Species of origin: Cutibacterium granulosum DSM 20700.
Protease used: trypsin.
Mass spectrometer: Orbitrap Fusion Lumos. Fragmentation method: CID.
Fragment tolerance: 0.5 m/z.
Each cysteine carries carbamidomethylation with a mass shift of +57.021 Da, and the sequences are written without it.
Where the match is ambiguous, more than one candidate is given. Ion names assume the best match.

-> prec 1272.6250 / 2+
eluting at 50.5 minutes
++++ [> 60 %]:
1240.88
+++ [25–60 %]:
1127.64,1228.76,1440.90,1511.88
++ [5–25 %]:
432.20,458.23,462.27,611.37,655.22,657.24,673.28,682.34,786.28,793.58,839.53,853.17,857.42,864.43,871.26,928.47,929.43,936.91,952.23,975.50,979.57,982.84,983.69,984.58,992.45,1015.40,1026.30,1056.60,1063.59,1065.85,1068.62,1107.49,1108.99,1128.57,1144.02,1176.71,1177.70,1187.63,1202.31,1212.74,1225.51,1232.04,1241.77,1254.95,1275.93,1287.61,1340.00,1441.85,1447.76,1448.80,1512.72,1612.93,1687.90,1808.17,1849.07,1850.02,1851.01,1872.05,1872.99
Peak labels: y5 at 611.37; y7 +M[Oxidation]V at 857.42; y8 +A at 928.47; y9 +Q at 1056.60; y10 +A at 1127.64; y11 +L at 1240.88; y13 +TV at 1440.90; y14 +A at 1511.88; y15 +T at 1612.93; y18 +GTT at 1872.05; y22^2 at 1107.49; b7 at 673.28; b18 at 1687.90; y7-H2O at 839.53; b7-H2O at 655.22; b11-H2O at 1015.40; b13-H2O at 1187.63; b14-NH3 at 1287.61; y8 iso1 at 929.43; y10 iso1 at 1128.57; y11 iso1 at 1241.77; y13 iso1 at 1441.85; y14 iso1 at 1512.72; y18 iso1 at 1872.99
Sequence: TNDVAGDGTTTATVLAQAM[Oxidation]VHEGLR (confidence 0.99)
Molecular formula: C104H174N32O40S
Calculated mass: 2543.2286 Da
Precursor mass error: +2.7 ppm
Bonds covered: 11 of 24
Neutral mass: 2543.235 Da
Order taken from the database: T1-D3, V4-D7, G8-T10, T13-V14, M19-V20, H21-R25